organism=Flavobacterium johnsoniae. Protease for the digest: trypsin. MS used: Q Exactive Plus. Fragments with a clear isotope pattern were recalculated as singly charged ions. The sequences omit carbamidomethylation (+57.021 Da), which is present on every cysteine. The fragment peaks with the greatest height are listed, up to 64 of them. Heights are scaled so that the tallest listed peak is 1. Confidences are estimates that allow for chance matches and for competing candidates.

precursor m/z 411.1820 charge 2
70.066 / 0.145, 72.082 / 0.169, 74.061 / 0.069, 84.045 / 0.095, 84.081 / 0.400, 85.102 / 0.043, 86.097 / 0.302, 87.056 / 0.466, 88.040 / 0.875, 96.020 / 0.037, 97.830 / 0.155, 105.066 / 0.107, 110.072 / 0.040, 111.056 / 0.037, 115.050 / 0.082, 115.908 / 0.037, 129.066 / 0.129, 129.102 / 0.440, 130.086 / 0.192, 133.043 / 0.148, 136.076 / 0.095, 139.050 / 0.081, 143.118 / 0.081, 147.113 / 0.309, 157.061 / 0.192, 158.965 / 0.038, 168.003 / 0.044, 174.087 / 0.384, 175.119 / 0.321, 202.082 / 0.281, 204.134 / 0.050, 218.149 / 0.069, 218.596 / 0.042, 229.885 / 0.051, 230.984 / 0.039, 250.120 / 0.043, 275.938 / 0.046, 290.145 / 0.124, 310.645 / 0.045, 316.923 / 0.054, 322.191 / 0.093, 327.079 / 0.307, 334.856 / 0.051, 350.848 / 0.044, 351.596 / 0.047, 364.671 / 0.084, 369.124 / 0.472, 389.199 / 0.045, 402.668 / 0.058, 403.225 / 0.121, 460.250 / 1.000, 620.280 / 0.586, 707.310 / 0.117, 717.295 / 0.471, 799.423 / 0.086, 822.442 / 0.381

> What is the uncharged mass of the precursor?
In daltons, 820.349, from (m/z − 1.00728) × 2.

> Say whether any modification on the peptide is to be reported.
No reportable modification.

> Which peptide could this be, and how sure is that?
NSCGIDR
Confidence: 0.99

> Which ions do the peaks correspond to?
175.119 is y1, 290.145 is y2, 403.225 is y3, 460.250 is y4, 620.280 is y5, 310.645 is y5^2+, 707.310 is y6, 202.082 is b2, 87.056 is a1, 174.087 is a2, 402.668 is p-NH3^2+, 86.097 is Imm-L/I, 88.040 is Imm-D, 133.043 is Imm-C(cam)

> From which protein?
Gliding motility-associated C-terminal domain-containing protein (SAMN05444388_102306, A0A1M5IYK5), residues 512 to 518.

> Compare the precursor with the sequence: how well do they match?
The m/z should be 411.1822 in theory, so the error is -0.4 ppm.

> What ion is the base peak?
The ion y4 accounts for m/z 460.250: the last 4 residues (GIDR), charge 1+.